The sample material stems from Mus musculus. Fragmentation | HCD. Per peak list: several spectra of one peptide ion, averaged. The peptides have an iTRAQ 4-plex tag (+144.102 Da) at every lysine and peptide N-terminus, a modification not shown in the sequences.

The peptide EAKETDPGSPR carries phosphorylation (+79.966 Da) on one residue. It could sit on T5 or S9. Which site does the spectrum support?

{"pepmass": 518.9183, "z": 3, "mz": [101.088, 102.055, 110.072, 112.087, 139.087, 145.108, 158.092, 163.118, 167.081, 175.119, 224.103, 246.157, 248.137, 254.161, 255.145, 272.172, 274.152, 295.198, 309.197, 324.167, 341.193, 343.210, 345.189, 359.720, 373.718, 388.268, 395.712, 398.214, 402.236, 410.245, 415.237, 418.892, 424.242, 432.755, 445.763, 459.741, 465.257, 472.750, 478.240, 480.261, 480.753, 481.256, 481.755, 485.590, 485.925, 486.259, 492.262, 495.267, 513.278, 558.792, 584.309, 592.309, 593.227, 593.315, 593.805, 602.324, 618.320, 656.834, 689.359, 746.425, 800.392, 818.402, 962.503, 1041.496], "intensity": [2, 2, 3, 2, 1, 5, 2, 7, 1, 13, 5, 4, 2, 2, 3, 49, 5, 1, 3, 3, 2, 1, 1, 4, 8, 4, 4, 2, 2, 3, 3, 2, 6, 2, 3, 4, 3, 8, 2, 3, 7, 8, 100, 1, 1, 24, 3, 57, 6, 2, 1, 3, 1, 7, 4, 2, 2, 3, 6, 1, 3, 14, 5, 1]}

With the modification at S9, the peptide reads EAKETDPGS[+79.9663]PR. Compatible with b5++ at 424.242, b6++ at 481.755 and b6 at 962.503: S9. Not compatible: T5.

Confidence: very strong, 99%
Fragment assignments:
102.055 imm(E)
112.087 imm(R-NH3)
145.108 intact tag
158.092 y1-NH3
175.119 y1
246.157 a1
248.137 y5-H3PO4++
254.161 y2-H2O
255.145 y2-NH3
272.172 y2
274.152 b1
309.197 b3++
341.193 y3-H3PO4
345.189 b2
373.718 b4++
398.214 y4-H3PO4
415.237 b5-H2O++
424.242 b5++
472.750 b6-H2O++
481.755 b6++
486.259 p-H3PO4+++
495.267 y5-H3PO4
558.792 b8++
592.309 y10-H3PO4++
618.320 int. KETD
746.425 b4
962.503 b6